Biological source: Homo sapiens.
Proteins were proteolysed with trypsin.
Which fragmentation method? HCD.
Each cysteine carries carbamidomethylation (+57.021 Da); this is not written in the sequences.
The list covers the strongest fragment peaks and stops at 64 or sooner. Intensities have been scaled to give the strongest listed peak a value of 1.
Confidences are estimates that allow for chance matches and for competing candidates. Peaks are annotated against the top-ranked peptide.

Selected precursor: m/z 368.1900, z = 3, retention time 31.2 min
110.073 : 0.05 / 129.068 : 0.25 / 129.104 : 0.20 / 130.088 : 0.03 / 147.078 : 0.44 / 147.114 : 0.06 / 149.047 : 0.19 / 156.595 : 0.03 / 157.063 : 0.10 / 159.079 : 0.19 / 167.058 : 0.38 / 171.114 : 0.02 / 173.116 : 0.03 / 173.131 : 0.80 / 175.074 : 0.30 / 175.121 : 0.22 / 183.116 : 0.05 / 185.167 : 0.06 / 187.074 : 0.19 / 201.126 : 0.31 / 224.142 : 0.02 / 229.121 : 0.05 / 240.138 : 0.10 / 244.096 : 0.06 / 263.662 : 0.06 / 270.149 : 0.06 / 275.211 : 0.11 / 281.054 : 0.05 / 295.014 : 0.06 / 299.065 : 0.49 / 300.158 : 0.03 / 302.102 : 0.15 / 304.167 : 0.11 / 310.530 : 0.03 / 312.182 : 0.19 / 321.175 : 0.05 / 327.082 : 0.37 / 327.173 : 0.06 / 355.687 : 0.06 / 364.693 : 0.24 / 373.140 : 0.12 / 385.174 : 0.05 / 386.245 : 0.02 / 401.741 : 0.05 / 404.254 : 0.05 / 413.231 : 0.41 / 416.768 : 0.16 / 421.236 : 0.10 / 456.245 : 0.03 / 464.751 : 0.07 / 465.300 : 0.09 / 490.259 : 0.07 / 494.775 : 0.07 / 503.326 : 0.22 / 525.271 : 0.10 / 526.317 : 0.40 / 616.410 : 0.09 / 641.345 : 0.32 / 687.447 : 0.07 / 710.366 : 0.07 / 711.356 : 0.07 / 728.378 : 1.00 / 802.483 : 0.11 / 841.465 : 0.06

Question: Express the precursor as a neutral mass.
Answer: 1101.548 Da, where the mass equals 3 times (m/z − 1.00728).

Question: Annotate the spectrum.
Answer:
| m/z | ion |
|---|---|
| 175.121 | y1 |
| 312.182 | y2 |
| 156.595 | y2^2+ |
| 413.231 | y3 |
| 526.317 | y4 |
| 263.662 | y4^2+ |
| 641.345 | y5 |
| 321.175 | y5^2+ |
| 728.378 | y6 |
| 364.693 | y6^2+ |
| 841.465 | y7 |
| 421.236 | y7^2+ |
| 464.751 | y8^2+ |
| 175.074 | b2 |
| 710.366 | y6-H2O |
| 711.356 | y6-NH3 |
| 355.687 | y6-H2O^2+ |
| 157.063 | b2-H2O |
| 244.096 | b3-H2O |
| 147.078 | a2 |
| 173.131 | internal SL-CO |
| 183.116 | internal SL-H2O |
| 201.126 | internal SL |
| 229.121 | internal DL |
| 110.073 | immonium H |

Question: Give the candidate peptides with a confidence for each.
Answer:
#1 SSSLSDLTHR (confidence 99%)

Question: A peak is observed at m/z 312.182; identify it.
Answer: m/z 312.182, ion y2, the last 2 residues (HR), charge 1+.

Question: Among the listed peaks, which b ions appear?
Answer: b2.

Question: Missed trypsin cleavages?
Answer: None.